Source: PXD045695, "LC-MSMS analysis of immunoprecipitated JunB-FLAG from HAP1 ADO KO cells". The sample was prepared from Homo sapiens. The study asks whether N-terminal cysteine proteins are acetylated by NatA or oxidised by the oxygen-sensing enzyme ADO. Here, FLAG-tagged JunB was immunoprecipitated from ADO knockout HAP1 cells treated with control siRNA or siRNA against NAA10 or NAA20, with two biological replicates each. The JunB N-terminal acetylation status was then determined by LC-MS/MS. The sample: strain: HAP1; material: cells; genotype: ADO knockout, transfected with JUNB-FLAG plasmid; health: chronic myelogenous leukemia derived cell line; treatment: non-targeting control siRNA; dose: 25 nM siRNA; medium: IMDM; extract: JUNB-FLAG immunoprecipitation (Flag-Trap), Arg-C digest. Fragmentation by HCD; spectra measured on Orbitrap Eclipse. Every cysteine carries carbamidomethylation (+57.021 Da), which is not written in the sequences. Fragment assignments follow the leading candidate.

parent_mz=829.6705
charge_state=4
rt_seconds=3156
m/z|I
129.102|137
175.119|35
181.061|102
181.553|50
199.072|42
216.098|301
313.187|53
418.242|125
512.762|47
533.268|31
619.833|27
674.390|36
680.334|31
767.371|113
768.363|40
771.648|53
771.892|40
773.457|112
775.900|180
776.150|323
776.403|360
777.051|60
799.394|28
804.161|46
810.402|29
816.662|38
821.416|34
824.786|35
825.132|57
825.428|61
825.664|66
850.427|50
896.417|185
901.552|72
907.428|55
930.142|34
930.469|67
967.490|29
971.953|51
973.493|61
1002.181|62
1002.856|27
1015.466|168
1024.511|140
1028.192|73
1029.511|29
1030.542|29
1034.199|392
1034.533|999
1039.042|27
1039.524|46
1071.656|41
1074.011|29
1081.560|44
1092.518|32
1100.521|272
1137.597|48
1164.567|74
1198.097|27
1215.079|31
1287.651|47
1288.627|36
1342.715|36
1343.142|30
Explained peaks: 175.119 [y_1 +R] | 418.242 [y_4 +GSV] | 533.268 [y_5 +D] | 680.334 [y_6 +F] | 767.371 [y_7 +S] | 896.417 [y_8 +E] | 1024.511 [y_9 +K] | 512.762 [y_9 2+] | 1137.597 [y_10 +L] | 619.833 [y_11 2+ +T] | 799.394 [y_14 2+ +TEE] | 907.428 [y_16 2+ +DT] | 971.953 [y_17 2+ +E] | 1015.466 [y_18 2+ +S] | 1100.521 [y_20 2+ +GL] | 1164.567 [y_21 2+ +K] | 1287.651 [y_23 2+ +FV] | 930.142 [y_25 3+ +TL] | 1034.199 [y_28 3+ +PSK] | 775.900 [y_28 4+] | 216.098 [b_2 +SQ] | 1039.524 [b_19 2+] | 199.072 [b_2-NH3] | 825.428 [p-NH3 4+] | 313.187 [internal PSK] | 674.390 [internal PSKTLF] | 776.150 [y_28 4+ isotope] | 776.403 [y_28 4+ 2nd isotope] | 930.469 [y_25 3+ isotope] | 1034.533 [y_28 3+ isotope]
Best match: SQPSKTLFVKGLSEDTTEETLKESFDGSVR, probability 99%
Elemental formula: C143H231N37O53
Theoretical neutral mass: 3314.6518 Da
Bond coverage: 18 of 29
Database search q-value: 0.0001
Species: Homo sapiens
Observed mass: 3314.653 Da